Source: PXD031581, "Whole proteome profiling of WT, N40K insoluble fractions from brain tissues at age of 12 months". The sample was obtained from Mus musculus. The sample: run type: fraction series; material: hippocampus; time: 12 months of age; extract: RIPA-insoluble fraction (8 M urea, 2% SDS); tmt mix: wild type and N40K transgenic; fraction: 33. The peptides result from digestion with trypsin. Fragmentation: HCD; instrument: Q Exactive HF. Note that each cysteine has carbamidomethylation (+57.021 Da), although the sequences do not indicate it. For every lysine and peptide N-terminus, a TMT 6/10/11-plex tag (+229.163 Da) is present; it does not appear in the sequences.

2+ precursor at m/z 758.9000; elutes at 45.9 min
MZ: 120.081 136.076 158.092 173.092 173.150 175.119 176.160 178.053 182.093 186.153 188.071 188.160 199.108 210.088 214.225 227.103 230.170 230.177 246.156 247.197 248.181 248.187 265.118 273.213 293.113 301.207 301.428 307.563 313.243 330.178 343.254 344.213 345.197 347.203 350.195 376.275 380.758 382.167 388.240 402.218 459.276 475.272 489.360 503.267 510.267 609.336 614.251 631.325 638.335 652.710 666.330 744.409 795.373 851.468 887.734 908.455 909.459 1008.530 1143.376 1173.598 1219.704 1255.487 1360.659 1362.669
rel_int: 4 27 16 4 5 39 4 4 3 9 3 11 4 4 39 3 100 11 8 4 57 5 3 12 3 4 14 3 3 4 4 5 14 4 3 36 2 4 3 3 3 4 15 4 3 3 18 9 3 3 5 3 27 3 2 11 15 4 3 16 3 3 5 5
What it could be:
1) N[+0.9840]GTYELVYTAR, probability 0.50
2) something unlisted, probability 0.50
Precursor neutral mass: 1515.785 Da
Fragment assignments: y1+ at 175.119, y2+ at 246.156, y3+ at 347.203, y4+ at 510.267, y5+ at 609.336, y7+ at 851.468, b1+ at 345.197, b2+ at 402.218, b3+ at 503.267, b4+ at 666.330, b5+ at 795.373, b6+ at 908.455, y1-NH3+ at 158.092, y3-NH3+ at 330.178, a3+ at 475.272, a4+ at 638.335, imm. Y at 136.076, cleaved tag at 230.170